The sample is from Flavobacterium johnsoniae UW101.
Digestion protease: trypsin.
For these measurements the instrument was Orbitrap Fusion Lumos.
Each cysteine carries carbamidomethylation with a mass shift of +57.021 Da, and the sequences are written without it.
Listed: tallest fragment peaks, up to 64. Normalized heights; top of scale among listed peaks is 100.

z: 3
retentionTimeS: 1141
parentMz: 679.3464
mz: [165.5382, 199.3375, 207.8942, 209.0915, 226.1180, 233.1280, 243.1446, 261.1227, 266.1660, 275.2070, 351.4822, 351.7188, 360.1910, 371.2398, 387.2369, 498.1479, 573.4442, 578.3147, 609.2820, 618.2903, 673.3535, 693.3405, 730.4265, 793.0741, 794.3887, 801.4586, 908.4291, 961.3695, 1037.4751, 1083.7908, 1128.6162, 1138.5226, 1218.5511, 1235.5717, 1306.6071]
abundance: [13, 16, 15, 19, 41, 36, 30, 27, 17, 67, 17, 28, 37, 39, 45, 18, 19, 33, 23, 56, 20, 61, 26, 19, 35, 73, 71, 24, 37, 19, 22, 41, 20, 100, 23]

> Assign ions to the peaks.
ion	m/z
y2 +KK	275.2070
y5 +STD	578.3147
y6 +N[+0.9840]	693.3405
y7 +T	794.3887
y8 +N	908.4291
y9 +E	1037.4751
y10 +T	1138.5226
y11 +P	1235.5717
y11^2	618.2903
y12 +A	1306.6071
b2 +KN	243.1446
b3 +K	371.2398
b6 +PYV	730.4265
b7 +A	801.4586
y11-17	1218.5511
y11-18^2	609.2820
b2-17	226.1180
int. PY-28	233.1280
int. PY	261.1227
int. PYV	360.1910

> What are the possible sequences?
#1 KNKPYVAPTENTN[+0.9840]STDKK (prob. 98%)

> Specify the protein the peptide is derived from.
Mammalian cell entry related domain protein (Fjoh_4584, A5FB31), residues 304 to 321.

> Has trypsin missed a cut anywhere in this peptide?
Yes, 2; the enzyme did not cut after K1 and K17.

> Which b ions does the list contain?
b2, b3, b6 and b7.

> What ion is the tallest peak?
m/z 1235.5717 represents y11, namely the last 11 residues (PTENTNSTDKK), charge 1+.